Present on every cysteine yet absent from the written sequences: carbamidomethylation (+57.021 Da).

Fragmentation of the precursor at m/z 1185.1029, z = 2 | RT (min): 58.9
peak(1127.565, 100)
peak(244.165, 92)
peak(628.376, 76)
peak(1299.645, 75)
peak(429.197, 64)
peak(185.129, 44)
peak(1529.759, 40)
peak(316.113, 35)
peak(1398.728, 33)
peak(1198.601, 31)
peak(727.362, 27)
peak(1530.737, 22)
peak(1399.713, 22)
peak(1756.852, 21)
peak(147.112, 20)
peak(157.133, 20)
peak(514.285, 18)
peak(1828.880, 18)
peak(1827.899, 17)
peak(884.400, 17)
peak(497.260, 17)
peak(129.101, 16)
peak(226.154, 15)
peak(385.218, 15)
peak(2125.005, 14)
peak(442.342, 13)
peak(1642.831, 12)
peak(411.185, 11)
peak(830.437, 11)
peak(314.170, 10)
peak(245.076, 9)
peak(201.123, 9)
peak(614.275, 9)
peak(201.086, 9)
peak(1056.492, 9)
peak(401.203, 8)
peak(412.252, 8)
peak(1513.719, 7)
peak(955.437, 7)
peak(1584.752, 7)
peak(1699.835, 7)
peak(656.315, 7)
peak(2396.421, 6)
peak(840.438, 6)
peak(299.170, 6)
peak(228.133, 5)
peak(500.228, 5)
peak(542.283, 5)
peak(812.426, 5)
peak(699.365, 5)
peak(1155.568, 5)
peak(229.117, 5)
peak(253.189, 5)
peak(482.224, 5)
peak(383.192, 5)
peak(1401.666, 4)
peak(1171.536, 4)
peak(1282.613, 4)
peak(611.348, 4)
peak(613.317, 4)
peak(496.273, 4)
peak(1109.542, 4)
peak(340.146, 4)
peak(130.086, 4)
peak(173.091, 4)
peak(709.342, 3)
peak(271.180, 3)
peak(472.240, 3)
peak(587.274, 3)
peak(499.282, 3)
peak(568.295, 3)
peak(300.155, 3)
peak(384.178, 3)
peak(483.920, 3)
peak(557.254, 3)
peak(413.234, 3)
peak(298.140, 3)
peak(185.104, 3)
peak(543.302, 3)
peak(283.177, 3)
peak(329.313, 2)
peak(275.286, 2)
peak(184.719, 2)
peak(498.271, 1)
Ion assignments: y10 (1127.565); y2 (244.165); y5 (628.376); y12 (1299.645); b4 (429.197); b2 (185.129); y14 (1529.759); int AED (316.113); y13 (1398.728); y11 (1198.601); b8 (727.362); y1 (147.112); a2 (157.133); a5 (514.285); y18 (1827.899); y1-H2O (129.101); y2-H2O (226.154); int DLR (385.218); y15 (1642.831); b4-H2O (411.185); y7 (830.437); b3 (314.170); int ED (245.076); int VT (201.123); int AE (201.086); a4 (401.203); y16 (1699.835); b9 (840.438); int IAGG (299.170); int GGL (228.133); b5 (542.283); y7-H2O (812.426); a8 (699.365); int DI (229.117); y12-NH3 (1282.613); y5-NH3 (611.348); b6 (613.317); y10-H2O (1109.542); y1-NH3 (130.086); int TA (173.091); b8-H2O (709.342); int DIA (300.155); int PAE (298.140); y4-NH3 (498.271)
Possible identities:
* LAEDIAGGLMVTAPAESDLRDPK, probability 0.99
Modifications: none
Chemical formula: C101H169N27O36S
Precursor mass error: -1.3 ppm
Matched intensity: 76%
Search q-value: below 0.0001
Order not shown by the fragments: L1-A2, P14-E16, S17-D18, L19-D21

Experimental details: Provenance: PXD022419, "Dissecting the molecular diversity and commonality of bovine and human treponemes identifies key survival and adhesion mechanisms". Experimental condition: material: cell pellet. The protease here was trypsin. Spectrometer: Q Exactive.